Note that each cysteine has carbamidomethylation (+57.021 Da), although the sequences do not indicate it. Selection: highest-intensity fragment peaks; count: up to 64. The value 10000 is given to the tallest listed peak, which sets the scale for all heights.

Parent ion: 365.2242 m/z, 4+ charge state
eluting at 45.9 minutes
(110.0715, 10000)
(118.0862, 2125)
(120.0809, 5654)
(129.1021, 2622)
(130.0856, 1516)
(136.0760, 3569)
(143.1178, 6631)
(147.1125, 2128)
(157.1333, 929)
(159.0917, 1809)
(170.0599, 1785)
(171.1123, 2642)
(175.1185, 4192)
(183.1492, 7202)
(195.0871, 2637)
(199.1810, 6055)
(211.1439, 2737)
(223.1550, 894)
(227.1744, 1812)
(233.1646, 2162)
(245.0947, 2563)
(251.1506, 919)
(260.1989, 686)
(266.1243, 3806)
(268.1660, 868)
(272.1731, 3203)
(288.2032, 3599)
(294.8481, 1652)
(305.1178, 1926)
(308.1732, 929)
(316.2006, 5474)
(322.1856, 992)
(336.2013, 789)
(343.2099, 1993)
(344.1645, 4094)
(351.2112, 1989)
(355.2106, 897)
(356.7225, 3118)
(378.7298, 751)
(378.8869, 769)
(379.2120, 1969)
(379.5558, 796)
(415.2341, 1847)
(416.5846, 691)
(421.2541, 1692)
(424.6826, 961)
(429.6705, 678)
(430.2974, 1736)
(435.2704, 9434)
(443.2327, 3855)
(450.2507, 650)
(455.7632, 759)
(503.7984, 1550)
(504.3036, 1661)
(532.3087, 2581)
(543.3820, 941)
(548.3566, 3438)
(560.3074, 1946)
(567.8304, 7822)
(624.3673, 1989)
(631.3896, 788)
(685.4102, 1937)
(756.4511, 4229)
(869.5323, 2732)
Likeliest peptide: PLLAGHIAHLFIR (0.99)
Mods: none
Error: +0.7 ppm
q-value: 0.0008
From protein: Glutamate--cysteine ligase (PSYICH_LOCUS5878, A0A9P0CSK8)
Taxon: Psylliodes chrysocephalus
Termini: one end was not made by the enzyme
Order not fixed by the main ion series: P1-L2
Marked peaks: 175.12 = y1 | 288.20 = y2 | 435.27 = y3 | 548.36 = y4 | 685.41 = y5 | 343.21 = y5²⁺ | 756.45 = y6 | 378.73 = y6²⁺ | 869.53 = y7 | 503.80 = y8²⁺ | 336.20 = y8³⁺ | 532.31 = y9²⁺ | 355.21 = y9³⁺ | 567.83 = y10²⁺ | 378.89 = y10³⁺ | 624.37 = y11²⁺ | 416.58 = y11³⁺ | 211.14 = b2 | 455.76 = b9²⁺ | 183.15 = a2 | 195.09 = internal-GH | 199.18 = internal-LL-CO | 223.16 = internal-HI-CO | 227.17 = internal-LL | 251.15 = internal-HI | 266.12 = internal-AGH | 308.17 = internal-GHI | 322.19 = internal-HIA | 110.07 = imm(H) | 120.08 = imm(F) | 504.30 = y8²⁺ iso1

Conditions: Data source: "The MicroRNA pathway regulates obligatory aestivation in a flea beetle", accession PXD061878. organism=Psylliodes chrysocephalus. Sample conditions: material: whole body, adult females (pool of 4). Digest: trypsin. Fragmentation was carried out by HCD, with Q Exactive as the instrument.